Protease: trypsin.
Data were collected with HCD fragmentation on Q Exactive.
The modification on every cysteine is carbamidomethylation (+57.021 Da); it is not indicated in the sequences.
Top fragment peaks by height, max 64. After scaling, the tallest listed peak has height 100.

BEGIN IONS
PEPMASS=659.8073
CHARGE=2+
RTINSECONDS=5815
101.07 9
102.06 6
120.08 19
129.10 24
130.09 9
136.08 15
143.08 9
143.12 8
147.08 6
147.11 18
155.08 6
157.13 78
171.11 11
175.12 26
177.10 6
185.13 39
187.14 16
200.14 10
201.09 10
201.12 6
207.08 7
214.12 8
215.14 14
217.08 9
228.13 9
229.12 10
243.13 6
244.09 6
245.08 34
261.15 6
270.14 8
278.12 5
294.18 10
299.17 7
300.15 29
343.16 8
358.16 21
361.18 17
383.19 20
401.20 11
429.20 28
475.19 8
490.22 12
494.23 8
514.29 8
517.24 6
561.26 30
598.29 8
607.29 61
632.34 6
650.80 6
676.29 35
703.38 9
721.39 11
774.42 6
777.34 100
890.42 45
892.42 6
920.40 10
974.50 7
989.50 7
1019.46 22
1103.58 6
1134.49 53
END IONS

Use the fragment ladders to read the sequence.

The precursor sits at m/z 659.8073 with charge 2+, so the neutral mass is 1317.600 Da.

The y series is read from the C-terminus and starts from water plus a proton (19.018):
y1 175.12: +156.10 = R
y ion 361.18: +186.06 = a mass that would fit W, or A + D, or E + G
y ion 490.22: +129.04 = E
y ion 561.26: +71.04 = A
y ion 676.29: +115.03 = D
y ion 777.34: +101.05 = T
y ion 890.42: +113.08 = L/I
y ion 1019.46: +129.04 = E
y ion 1134.49: +115.03 = D
Step from the final y ion to the whole peptide (MH+): 184.12 = a mass that would fit A + L/I

b ions in order from the N-terminus, measured from a proton (1.007):
b2 185.13: +184.12 = a mass that would fit A + L/I
b3 300.15: +115.02 = D
b4 429.20: +129.05 = E

Combined: [184.12 Da]DELTDAE[186.06 Da]R. These steps give only the mass of each gap. Each L may be isoleucine.

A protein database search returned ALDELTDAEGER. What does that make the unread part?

- AL: calculated 184.121, observed 184.12
- GE: calculated 186.064, observed 186.06
Peptide mass: 1317.605 Da (calculated).

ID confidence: 99%
Peak assignments: [(102.06, "imm E"), (157.13, "a2"), (175.12, "y1"), (185.13, "b2"), (187.14, "LT-28 internal"), (201.09, "AE internal"), (201.12, "LD-28 internal"), (215.14, "LT internal"), (217.08, "TD internal"), (229.12, "LD internal"), (243.13, "EL internal"), (245.08, "DE internal"), (300.15, "b3"), (358.16, "LDE internal"), (361.18, "y3"), (401.20, "a4"), (429.20, "b4"), (490.22, "y4"), (561.26, "y5"), (650.80, "parent-18^2+"), (676.29, "y6"), (777.34, "y7"), (890.42, "y8"), (1019.46, "y9"), (1134.49, "y10")]